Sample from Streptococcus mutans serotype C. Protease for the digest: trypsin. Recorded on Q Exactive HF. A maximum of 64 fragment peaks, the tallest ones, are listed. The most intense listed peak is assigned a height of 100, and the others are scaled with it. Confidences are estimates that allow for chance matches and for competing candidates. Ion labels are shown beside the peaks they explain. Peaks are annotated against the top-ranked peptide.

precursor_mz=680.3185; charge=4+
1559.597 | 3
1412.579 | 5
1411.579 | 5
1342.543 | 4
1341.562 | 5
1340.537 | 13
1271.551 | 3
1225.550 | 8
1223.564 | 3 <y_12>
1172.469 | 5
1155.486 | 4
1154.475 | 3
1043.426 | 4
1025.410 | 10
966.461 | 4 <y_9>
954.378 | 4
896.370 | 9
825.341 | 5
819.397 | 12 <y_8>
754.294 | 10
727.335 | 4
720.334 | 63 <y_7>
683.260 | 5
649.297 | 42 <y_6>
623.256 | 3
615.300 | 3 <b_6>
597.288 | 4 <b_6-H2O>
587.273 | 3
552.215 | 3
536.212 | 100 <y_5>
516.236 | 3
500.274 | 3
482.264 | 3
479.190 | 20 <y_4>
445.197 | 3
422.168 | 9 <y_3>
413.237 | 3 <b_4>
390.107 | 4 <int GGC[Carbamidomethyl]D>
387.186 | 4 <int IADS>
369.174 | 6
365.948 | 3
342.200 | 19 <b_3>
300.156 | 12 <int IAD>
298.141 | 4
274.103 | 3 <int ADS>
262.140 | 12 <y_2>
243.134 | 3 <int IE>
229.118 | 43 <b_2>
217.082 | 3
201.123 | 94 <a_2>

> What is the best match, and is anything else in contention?
DIIADSIEAAMGGHNADAFVAIGGC[Carbamidomethyl]DK
Confidence: 0.98

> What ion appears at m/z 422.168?
That peak, m/z 422.168, is y_3: the last 3 residues (CDK), charge 1+.

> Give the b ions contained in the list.
b2, b3, b4 and b6.